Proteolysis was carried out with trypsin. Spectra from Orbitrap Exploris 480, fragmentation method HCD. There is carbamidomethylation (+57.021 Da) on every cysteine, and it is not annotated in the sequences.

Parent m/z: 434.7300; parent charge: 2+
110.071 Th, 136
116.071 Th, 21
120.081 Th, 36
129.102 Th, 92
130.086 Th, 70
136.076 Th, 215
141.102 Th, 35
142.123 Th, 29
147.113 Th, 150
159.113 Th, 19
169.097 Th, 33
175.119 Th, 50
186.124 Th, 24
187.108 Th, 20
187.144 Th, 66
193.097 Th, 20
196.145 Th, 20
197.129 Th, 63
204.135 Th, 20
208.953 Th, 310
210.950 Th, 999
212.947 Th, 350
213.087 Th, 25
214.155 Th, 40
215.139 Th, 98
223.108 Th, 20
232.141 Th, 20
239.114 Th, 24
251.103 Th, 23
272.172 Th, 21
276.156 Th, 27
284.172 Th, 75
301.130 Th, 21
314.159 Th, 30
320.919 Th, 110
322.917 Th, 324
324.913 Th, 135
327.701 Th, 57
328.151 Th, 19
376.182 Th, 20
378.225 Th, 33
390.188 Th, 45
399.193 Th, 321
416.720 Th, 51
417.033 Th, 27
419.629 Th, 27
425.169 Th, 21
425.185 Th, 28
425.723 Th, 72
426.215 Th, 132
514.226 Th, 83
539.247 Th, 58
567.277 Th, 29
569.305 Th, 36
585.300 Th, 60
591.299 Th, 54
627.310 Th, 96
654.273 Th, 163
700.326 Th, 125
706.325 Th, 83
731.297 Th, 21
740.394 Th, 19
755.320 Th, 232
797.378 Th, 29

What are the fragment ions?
{"y1 +K": 147.113, "y2 +H": 284.172, "y4 +DD": 514.226, "y5 +L": 627.310, "y5²⁺": 314.159, "y6 +L": 740.394, "y1-H2O": 129.102, "y1-NH3": 130.086, "b5-H2O": 567.277, "a2": 214.155, "precursor-H2O²⁺": 425.723, "precursor-NH3²⁺": 426.215, "imm(H)": 110.071}

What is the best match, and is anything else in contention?
QLLDDHK
Match confidence: 0.99

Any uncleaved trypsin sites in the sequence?
No missed cleavages.